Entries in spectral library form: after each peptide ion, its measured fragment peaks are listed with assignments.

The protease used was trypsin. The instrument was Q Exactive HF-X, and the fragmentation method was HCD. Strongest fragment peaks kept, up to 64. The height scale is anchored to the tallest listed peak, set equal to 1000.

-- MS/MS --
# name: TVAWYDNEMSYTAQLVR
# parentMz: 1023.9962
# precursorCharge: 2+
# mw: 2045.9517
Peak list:
1) (130.067, 48)
2) (132.083, 83)
3) (136.078, 100) "Imm-Y"
4) (159.094, 1000) "Imm-W"
5) (173.131, 620) "a2"
6) (175.122, 376) "y1"
7) (187.089, 149)
8) (201.126, 786) "b2"
9) (230.132, 318) "internal-AW-CO"
10) (244.097, 40) "internal-NE"
11) (254.154, 41) "b3-H2O"
12) (258.127, 704) "internal-AW"
13) (272.164, 921) "b3"
14) (274.191, 224) "y2"
15) (300.922, 37)
16) (305.133, 51)
17) (322.160, 189) "internal-WY-CO"
18) (342.186, 47)
19) (350.154, 76) "internal-WY"
20) (357.196, 47) "internal-VAW"
21) (387.277, 289) "y3"
22) (413.224, 148)
23) (421.193, 82) "internal-AWY"
24) (430.251, 316) "a4"
25) (435.231, 44)
26) (440.236, 63) "b4-H2O"
27) (448.157, 78)
28) (458.246, 328) "b4"
29) (465.183, 115) "internal-WYD"
30) (504.235, 52)
31) (515.337, 240) "y4"
32) (517.278, 37)
33) (522.178, 61)
34) (536.221, 80) "internal-AWYD"
35) (586.375, 299) "y5"
36) (593.318, 50) "a5"
37) (603.301, 84) "b5-H2O"
38) (621.311, 87) "b5"
39) (630.368, 83)
40) (687.424, 472) "y6"
41) (691.241, 44)
42) (708.266, 54)
43) (729.434, 38)
44) (736.345, 38) "b6"
45) (762.281, 57)
46) (779.307, 60)
47) (850.491, 382) "y7"
48) (879.909, 37) "y14-NH3^2"
49) (888.918, 48)
50) (937.523, 804) "y8"
51) (962.407, 54) "b8-NH3"
52) (979.425, 54) "b8"
53) (1068.565, 749) "y9"
54) (1179.610, 38) "y10-H2O"
55) (1197.611, 275) "y10"
56) (1294.633, 36) "y11-NH3"
57) (1311.654, 311) "y11"
58) (1409.661, 65) "y12-NH3"
59) (1426.682, 605) "y12"
60) (1572.723, 60) "y13-NH3"
61) (1589.749, 560) "y13"
62) (1775.842, 64) "y14"
63) (1776.819, 76)
64) (1846.871, 41) "y15"
How sure: 99%

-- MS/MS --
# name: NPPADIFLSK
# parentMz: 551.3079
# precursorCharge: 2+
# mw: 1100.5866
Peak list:
1) (102.056, 129)
2) (120.083, 602) "Imm-F"
3) (125.073, 321)
4) (129.104, 284) "y1-H2O"
5) (130.088, 126) "y1-NH3"
6) (141.104, 200)
7) (147.115, 274) "y1"
8) (153.068, 158)
9) (157.136, 102)
10) (167.084, 103)
11) (169.099, 234)
12) (173.131, 184)
13) (175.089, 275)
14) (175.122, 211)
15) (183.153, 146)
16) (184.111, 625) "a2"
17) (195.079, 172) "b2-NH3"
18) (201.127, 173)
19) (212.106, 269) "b2"
20) (219.153, 250)
21) (231.100, 106)
22) (234.149, 255) "y2"
23) (250.122, 152)
24) (269.111, 105)
25) (284.127, 171) "internal-PAD"
26) (288.086, 159)
27) (300.929, 145)
28) (309.186, 510)
29) (316.155, 132)
30) (347.233, 94) "y3"
31) (388.208, 170)
32) (388.713, 261)
33) (397.212, 121) "internal-PADI"
34) (443.164, 105)
35) (445.759, 570) "y8^2"
36) (458.922, 151)
37) (460.292, 172)
38) (485.278, 105) "y9-H2O^2"
39) (494.289, 824) "y9^2"
40) (521.808, 98)
41) (534.283, 619)
42) (544.282, 136) "internal-PADIF"
43) (572.292, 154)
44) (573.291, 163)
45) (589.342, 229)
46) (595.346, 226)
47) (657.369, 95) "internal-PADIFL"
48) (685.379, 138)
49) (686.381, 211)
50) (687.880, 106)
51) (688.391, 98)
52) (696.375, 123)
53) (696.892, 192)
54) (701.444, 227)
55) (709.391, 169)
56) (722.426, 193) "y6"
57) (775.414, 131)
58) (776.420, 219)
59) (785.440, 117)
60) (793.458, 310) "y7"
61) (822.487, 154)
62) (890.511, 1000) "y8"
63) (900.478, 308)
64) (1001.519, 113)
How sure: 99%

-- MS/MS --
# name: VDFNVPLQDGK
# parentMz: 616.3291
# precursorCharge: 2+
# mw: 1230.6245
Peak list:
1) (101.073, 27) "Imm-Q"
2) (102.057, 47)
3) (110.073, 34)
4) (120.083, 480) "Imm-F"
5) (129.104, 64) "y1-H2O"
6) (136.078, 98)
7) (147.115, 57) "y1"
8) (157.136, 44)
9) (169.100, 86)
10) (173.095, 27)
11) (173.131, 69)
12) (175.122, 43)
13) (186.126, 66) "y2-H2O"
14) (187.111, 112) "a2"
15) (187.147, 30)
16) (197.132, 37) "internal-VP"
17) (201.126, 35)
18) (204.138, 97) "y2"
19) (211.147, 43) "internal-PL"
20) (214.122, 62) "internal-NV"
21) (215.106, 204) "b2"
22) (215.142, 74)
23) (225.127, 29)
24) (227.069, 40)
25) (234.126, 29) "internal-FN-CO"
26) (235.111, 52)
27) (243.137, 92)
28) (245.077, 72)
29) (262.123, 318) "internal-FN"
30) (269.155, 38)
31) (296.201, 94)
32) (300.930, 41)
33) (303.171, 43)
34) (314.212, 59)
35) (316.171, 42)
36) (319.166, 197) "y3"
37) (339.208, 107) "internal-PLQ"
38) (356.114, 74)
39) (358.170, 36)
40) (361.192, 57) "internal-FNV"
41) (362.175, 64) "b3"
42) (374.125, 73)
43) (377.151, 132) "internal-DFN"
44) (413.179, 30)
45) (429.216, 60) "y4-H2O"
46) (430.201, 108) "y4-NH3"
47) (447.227, 102) "y4"
48) (454.236, 185) "internal-PLQD"
49) (458.210, 28) "b4-H2O"
50) (459.195, 55) "b4-NH3"
51) (476.221, 178) "b4"
52) (529.274, 29)
53) (530.269, 69)
54) (547.300, 35) "a5"
55) (560.313, 63) "y5"
56) (575.292, 85) "b5"
57) (639.356, 116) "y6-H2O"
58) (640.348, 62)
59) (657.366, 1000) "y6"
60) (739.458, 27)
61) (756.436, 143) "y7"
62) (769.457, 37)
63) (870.482, 95) "y8"
64) (1017.549, 55) "y9"
How sure: 99%

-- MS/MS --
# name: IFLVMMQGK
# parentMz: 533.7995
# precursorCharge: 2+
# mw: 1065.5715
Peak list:
1) (120.083, 635) "Imm-F"
2) (129.104, 143) "y1-H2O"
3) (130.088, 43) "y1-NH3"
4) (136.078, 136)
5) (143.119, 44)
6) (147.115, 86) "y1"
7) (157.063, 44)
8) (169.136, 67)
9) (173.131, 83)
10) (175.122, 97)
11) (185.059, 51)
12) (185.168, 139) "internal-LV-CO"
13) (186.126, 40) "y2-H2O"
14) (187.146, 43)
15) (197.131, 118)
16) (201.126, 45)
17) (202.085, 245)
18) (204.137, 85) "y2"
19) (213.164, 90) "internal-LV"
20) (214.122, 60)
21) (215.142, 56)
22) (217.137, 135)
23) (230.160, 45)
24) (232.144, 52)
25) (233.168, 1000) "a2"
26) (235.148, 80)
27) (245.132, 98)
28) (260.109, 41) "internal-MQ"
29) (261.163, 793) "b2"
30) (300.942, 57)
31) (314.185, 60) "y3-H2O"
32) (315.170, 104) "y3-NH3"
33) (316.169, 73)
34) (332.198, 165) "y3"
35) (341.151, 59)
36) (344.205, 87) "internal-LVM"
37) (345.231, 57)
38) (374.249, 124) "b3"
39) (391.151, 46) "internal-MMQ"
40) (403.182, 45)
41) (458.314, 51)
42) (463.239, 191) "y4"
43) (464.253, 130)
44) (525.317, 244)
45) (559.364, 122)
46) (565.798, 196)
47) (575.294, 47)
48) (594.282, 403) "y5"
49) (615.345, 62)
50) (686.384, 103)
51) (693.352, 452) "y6"
52) (729.386, 59)
53) (803.482, 54)
54) (806.437, 670) "y7"
55) (815.430, 86)
56) (824.445, 44)
57) (826.500, 63)
58) (842.477, 114)
59) (852.453, 55)
60) (886.465, 158)
61) (953.507, 170) "y8"
62) (955.558, 63)
63) (966.506, 44)
64) (1033.536, 72)
How sure: 99%

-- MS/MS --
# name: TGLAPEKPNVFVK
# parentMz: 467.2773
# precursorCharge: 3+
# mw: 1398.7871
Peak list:
1) (101.073, 87)
2) (102.057, 53) "Imm-E"
3) (120.083, 328) "Imm-F"
4) (129.104, 875) "y1-H2O"
5) (130.089, 193) "y1-NH3"
6) (131.083, 95) "a2"
7) (136.077, 70)
8) (140.072, 140)
9) (141.104, 63)
10) (143.120, 61)
11) (147.115, 439) "y1"
12) (157.136, 95)
13) (159.079, 282) "b2"
14) (168.068, 133)
15) (171.115, 65)
16) (175.121, 65)
17) (185.095, 131)
18) (185.132, 77)
19) (197.167, 67)
20) (199.111, 86)
21) (203.106, 886)
22) (221.132, 1000)
23) (227.106, 155)
24) (231.101, 448)
25) (240.138, 88)
26) (246.185, 75) "y2"
27) (249.127, 183)
28) (254.154, 52) "b3-H2O"
29) (260.201, 263)
30) (272.165, 226) "b3"
31) (300.937, 61)
32) (330.171, 188)
33) (336.686, 89)
34) (353.212, 61)
35) (355.203, 98) "internal-PEK"
36) (373.286, 114)
37) (395.208, 92)
38) (416.265, 70) "y7^2"
39) (427.244, 94)
40) (443.256, 163)
41) (457.772, 102)
42) (458.289, 262)
43) (486.299, 62)
44) (486.373, 126)
45) (529.313, 591) "y9^2"
46) (564.833, 246) "y10^2"
47) (597.287, 94)
48) (601.401, 97)
49) (649.885, 50) "y12^2"
50) (672.373, 81)
51) (675.458, 54)
52) (684.323, 827)
53) (686.319, 74)
54) (690.410, 166)
55) (691.414, 277)
56) (702.450, 727)
57) (703.438, 478)
58) (748.398, 51)
59) (803.493, 79)
60) (804.497, 271)
61) (813.488, 76)
62) (831.515, 180) "y7"
63) (960.562, 65) "y8"
64) (1057.625, 62) "y9"
How sure: 99%